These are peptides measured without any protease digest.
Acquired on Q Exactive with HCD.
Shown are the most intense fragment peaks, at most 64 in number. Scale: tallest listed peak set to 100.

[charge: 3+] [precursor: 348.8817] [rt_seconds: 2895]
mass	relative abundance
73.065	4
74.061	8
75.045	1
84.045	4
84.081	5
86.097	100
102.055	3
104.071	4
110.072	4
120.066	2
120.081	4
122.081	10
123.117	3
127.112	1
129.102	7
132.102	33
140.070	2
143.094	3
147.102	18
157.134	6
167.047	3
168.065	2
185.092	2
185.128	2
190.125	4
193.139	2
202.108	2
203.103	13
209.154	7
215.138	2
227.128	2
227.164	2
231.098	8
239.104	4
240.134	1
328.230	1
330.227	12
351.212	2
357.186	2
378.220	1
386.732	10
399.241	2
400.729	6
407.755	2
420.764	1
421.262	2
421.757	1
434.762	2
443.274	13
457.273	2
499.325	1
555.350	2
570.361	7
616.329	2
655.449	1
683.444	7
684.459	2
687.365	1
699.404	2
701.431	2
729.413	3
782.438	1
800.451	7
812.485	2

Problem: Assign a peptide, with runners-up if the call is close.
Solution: TEKKEIAIL
Estimated confidence: 99%

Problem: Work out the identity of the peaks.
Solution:
* 74.061 = a1
* 84.045 = imm E-H2O
* 84.081 = imm K-NH3
* 86.097 = imm L/I
* 102.055 = imm E
* 132.102 = y1
* 157.134 = int(IA-CO)
* 185.128 = int(IA)
* 203.103 = a2
* 231.098 = b2
* 400.729 = b7++
* 457.273 = b8++
* 499.325 = int(KKEI)
* 616.329 = b5
* 729.413 = b6
* 782.438 = b7-H2O
* 800.451 = b7

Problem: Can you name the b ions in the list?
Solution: b2, b5, b6, b7 and b8.

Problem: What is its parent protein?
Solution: Cell cycle progression protein 1 (CCPG1, Q9ULG6), residues 419 to 427.

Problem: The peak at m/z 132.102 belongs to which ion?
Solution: m/z: 132.102 | Ion: y1 | Description: the last residue (L), charge 1+